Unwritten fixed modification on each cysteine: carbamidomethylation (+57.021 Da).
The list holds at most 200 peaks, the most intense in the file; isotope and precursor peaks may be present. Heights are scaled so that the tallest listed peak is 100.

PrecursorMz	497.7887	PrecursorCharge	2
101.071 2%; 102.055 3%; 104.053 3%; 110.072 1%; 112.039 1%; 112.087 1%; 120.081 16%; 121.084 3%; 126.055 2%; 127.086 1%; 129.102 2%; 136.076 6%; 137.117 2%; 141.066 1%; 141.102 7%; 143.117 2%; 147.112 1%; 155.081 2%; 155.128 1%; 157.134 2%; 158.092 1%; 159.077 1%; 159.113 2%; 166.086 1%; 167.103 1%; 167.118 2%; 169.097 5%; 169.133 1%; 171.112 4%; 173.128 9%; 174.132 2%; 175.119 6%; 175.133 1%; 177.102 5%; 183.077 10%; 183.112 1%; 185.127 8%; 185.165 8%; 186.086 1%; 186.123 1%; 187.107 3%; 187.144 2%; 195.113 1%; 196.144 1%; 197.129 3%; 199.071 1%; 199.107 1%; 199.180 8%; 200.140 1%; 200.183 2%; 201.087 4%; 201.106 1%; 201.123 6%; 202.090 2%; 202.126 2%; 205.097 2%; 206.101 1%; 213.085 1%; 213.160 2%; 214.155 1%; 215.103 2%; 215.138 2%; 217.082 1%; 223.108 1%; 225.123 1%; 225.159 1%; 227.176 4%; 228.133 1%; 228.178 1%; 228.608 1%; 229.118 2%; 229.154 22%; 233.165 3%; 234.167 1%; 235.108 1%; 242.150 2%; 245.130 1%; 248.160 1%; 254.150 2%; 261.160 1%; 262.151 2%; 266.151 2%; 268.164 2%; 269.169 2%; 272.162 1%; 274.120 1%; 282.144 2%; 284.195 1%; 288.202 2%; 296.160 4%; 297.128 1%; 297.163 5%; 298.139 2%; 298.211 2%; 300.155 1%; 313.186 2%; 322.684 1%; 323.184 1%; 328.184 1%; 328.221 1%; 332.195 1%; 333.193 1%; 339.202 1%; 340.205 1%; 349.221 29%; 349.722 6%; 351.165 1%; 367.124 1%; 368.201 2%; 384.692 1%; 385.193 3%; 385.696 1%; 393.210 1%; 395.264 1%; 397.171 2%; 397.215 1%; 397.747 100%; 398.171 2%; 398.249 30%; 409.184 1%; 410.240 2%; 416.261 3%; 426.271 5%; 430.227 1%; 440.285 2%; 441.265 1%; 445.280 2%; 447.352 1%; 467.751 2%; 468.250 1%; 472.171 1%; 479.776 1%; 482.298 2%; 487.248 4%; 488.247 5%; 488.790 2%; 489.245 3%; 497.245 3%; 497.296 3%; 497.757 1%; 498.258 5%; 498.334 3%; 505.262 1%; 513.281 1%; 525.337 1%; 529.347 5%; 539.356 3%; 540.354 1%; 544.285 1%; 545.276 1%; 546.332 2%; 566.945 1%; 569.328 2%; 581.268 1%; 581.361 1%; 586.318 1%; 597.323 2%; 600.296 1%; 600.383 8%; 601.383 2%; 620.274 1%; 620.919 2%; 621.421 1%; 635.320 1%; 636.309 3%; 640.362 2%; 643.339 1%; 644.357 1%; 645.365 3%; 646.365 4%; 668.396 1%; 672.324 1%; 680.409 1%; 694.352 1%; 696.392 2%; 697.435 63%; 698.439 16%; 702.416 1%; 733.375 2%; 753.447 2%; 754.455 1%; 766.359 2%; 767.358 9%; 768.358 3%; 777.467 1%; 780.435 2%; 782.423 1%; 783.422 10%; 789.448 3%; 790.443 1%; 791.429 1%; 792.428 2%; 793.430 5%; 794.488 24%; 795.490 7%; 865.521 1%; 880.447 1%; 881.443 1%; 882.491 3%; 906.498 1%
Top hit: [Acetyl]-SAPPALQIR
Assignment confidence: 0.99
PTMs: acetylation on the N-terminus; Formula: C44H75N13O13; Precursor mass error: +2.1 ppm; Bond coverage: 8 of 8; Taxon: Homo sapiens; Residues whose order the peaks leave open: none
Peaks accounted for: y1 175.119, y2 288.202, y3 416.261, y4 529.347, y5 600.383, y6 697.435, y6^2 349.221, y7 794.488, y7^2 397.747, y8 865.521, b2 201.087, b3 298.139, y1-NH3 158.092, y3-H2O 398.249, y6-NH3 680.409, y7-NH3 777.467, b2-H2O 183.077, a1 102.055, internal AP-CO 141.102, internal AL-CO 157.134, internal PP-CO 167.118, internal AP 169.097, internal AL 185.127, internal PP 195.113, internal LQ-CO 214.155, internal LQ 242.150, internal APP 266.151, internal ALQ 313.186, internal PALQ 410.240, internal ALQI 426.271, imm. Q 101.071, imm. R-NH3 112.087, y6^2 13C 349.722, y5 13C 601.383, y6 13C 698.439, y7 13C 795.490

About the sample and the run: The sample analysed here came from Homo sapiens. Peptides were produced with trypsin as the protease. The peptide ions were fragmented by HCD.